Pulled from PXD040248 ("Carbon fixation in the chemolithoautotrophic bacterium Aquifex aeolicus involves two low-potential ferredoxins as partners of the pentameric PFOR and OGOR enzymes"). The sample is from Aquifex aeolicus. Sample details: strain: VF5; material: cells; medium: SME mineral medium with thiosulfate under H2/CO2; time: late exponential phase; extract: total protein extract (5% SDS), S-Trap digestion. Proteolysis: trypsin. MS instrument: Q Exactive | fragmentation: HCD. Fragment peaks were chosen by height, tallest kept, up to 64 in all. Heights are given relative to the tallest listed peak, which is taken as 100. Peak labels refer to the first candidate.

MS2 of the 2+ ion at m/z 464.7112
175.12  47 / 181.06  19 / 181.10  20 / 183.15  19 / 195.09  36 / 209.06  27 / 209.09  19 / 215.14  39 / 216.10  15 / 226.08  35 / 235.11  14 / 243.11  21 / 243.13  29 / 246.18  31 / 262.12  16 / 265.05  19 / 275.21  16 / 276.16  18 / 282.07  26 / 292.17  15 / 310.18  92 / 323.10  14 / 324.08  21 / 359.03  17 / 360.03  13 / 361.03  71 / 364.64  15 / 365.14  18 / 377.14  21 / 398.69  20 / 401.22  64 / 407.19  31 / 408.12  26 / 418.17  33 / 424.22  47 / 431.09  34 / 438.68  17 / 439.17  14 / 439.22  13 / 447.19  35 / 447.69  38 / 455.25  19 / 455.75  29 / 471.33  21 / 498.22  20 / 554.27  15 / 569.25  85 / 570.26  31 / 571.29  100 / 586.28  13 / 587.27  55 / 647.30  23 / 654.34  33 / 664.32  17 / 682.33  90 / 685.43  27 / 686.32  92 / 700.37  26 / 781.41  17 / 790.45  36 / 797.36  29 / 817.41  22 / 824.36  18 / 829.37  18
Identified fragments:
* 226.08 = b2-NH3
* 243.11 = b2
* 292.17 = y2-H2O
* 310.18 = y2
* 377.14 = int(DFN)
* 398.69 = y6-H2O^2
* 407.19 = y3-NH3
* 424.22 = y3
* 554.27 = y4-NH3
* 571.29 = y4
* 686.32 = y5
Proposed peptides:
1) NQDFNYK, 0.95
Elemental formula: C41H57N11O14
Calculated monoisotopic mass: 927.4086 Da
Share of listed intensity explained: 25%
Cleavages seen: 4 of 6
Organism: Aquifex aeolicus